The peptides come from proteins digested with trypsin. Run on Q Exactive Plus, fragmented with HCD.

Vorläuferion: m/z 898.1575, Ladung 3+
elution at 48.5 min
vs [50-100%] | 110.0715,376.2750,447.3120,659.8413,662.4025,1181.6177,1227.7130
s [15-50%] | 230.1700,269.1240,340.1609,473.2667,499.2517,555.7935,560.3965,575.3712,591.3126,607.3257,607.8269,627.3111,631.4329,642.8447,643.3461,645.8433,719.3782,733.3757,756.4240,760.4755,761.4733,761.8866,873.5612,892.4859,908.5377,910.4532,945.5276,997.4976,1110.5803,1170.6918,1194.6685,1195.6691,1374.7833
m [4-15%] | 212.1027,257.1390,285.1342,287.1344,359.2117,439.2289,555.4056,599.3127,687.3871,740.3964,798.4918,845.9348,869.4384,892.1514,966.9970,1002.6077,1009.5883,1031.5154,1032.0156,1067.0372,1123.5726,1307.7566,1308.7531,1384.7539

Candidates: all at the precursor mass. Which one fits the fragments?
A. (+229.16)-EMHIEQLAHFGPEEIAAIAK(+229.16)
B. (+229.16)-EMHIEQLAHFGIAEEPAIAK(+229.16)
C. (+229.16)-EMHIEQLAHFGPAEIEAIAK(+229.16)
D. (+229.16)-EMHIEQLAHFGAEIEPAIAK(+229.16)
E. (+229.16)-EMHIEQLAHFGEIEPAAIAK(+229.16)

C = (+229.16)-EMHIEQLAHFGPAEIEAIAK(+229.16).

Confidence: very strong
Peak assignments: 376.2750 y1; 447.3120 y2; 560.3965 y3; 631.4329 y4; 760.4755 y5; 873.5612 y6; 1002.6077 y7; 1170.6918 y9; 1227.7130 y10; 1374.7833 y11; 756.4240 y12^2; 359.2117 b1; 627.3111 b3; 740.3964 b4; 869.4384 b5; 997.4976 b6; 499.2517 b6^2; 1110.5803 b7; 555.7935 b7^2; 1181.6177 b8; 591.3126 b8^2; 659.8413 b9^2; 733.3757 b10^2; 761.8866 b11^2; 845.9348 b13^2; 910.4532 b14^2; 966.9970 b15^2; 1031.5154 b16^2; 1067.0372 b17^2; 1123.5726 b18^2; 599.3127 a3; 892.1514 parent-18^3; 892.4859 parent-17^3; 257.1390 int. HF-28; 285.1342 int. HF; 110.0715 H immonium; 230.1700 intact tag; 1032.0156 b16^2 13C